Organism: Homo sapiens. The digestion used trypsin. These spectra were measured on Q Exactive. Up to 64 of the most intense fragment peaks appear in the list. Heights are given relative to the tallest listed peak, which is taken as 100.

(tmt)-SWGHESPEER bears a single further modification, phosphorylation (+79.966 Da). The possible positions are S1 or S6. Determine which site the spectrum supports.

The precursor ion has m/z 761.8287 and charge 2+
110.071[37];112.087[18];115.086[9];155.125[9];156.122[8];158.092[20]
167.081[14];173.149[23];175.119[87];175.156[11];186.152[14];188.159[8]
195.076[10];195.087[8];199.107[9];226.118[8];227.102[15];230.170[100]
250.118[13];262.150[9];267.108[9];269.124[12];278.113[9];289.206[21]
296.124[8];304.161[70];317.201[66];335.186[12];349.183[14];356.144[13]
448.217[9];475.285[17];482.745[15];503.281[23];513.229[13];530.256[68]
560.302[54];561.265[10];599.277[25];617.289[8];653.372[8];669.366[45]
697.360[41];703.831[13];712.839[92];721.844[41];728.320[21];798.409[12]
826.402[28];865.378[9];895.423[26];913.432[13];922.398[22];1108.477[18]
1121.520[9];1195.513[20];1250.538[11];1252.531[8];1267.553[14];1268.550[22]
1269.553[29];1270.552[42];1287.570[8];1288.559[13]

Judged by b1 at 317.201, b3 at 560.302 and b4 at 697.360, the fit is to S6 and not to S1. Assigned site S6: (tmt)-SWGHES(ph)PEER.

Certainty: 99%
Labelled peaks: immonium H 110.071; immonium R-NH3 112.087; y1-NH3 158.092; y1 175.119; GH internal 195.087; PE-CO internal 199.107; PE internal 227.102; tag ion 230.170; HE internal 267.108; a1 289.206; y2 304.161; b1 317.201; PEE internal 356.144; b6-H3PO4 2+ 448.217; a2 475.285; b2 503.281; y4-NH3 513.229; y4 530.256; b3 560.302; b8-H3PO4 2+ 561.265; y5-H3PO4 599.277; a4 669.366; b4 697.360; prec-H3PO4 2+ 712.839; y6-H3PO4 728.320; a5 798.409; b5 826.402; y7-H3PO4 865.378; b6-H3PO4 895.423; y8-H3PO4 922.398; y9-H3PO4 1108.477; b8-H3PO4 1121.520